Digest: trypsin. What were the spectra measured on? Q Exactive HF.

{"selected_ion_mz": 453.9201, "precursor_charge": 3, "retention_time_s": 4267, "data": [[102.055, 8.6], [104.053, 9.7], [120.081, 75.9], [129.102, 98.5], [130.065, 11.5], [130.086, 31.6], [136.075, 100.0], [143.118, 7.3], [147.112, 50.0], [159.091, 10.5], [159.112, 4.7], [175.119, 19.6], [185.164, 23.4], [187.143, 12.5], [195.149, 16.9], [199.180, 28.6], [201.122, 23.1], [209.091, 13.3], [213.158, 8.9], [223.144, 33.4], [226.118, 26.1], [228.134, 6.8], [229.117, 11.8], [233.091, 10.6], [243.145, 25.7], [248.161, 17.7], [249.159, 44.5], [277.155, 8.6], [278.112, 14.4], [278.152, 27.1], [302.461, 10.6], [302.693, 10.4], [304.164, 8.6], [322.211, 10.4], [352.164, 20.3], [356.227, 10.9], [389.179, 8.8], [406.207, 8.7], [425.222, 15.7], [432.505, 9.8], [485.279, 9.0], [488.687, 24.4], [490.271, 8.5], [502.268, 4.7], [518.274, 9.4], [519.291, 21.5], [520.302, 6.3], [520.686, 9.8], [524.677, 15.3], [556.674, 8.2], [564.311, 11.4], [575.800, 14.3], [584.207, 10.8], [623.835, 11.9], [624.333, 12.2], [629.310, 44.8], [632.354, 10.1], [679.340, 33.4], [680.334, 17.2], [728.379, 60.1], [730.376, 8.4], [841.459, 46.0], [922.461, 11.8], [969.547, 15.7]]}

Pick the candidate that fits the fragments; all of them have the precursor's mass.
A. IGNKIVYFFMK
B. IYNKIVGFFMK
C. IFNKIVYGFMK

B
b and y ions that find a matching peak: 4 for A, 11 for B and 4 for C.

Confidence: very strong, 99%
Marked peaks:
136.075  Y immonium
129.102  y1-H2O
120.081  F immonium
728.379  y6
147.112  y1
841.459  y7
629.310  y5
249.159  a2
130.086  y1-NH3
278.152  y2
243.145  int. NK
185.164  int. IV-CO
519.291  b4
352.164  int. GFF
969.547  y8
425.222  y3
278.112  int. YN
624.333  y10++ iso1
623.835  y10++
356.227  int. NKI
104.053  M immonium
485.279  y8++
213.158  int. IV
406.207  int. YNK
304.164  int. VGF
277.155  b2
502.268  b4-NH3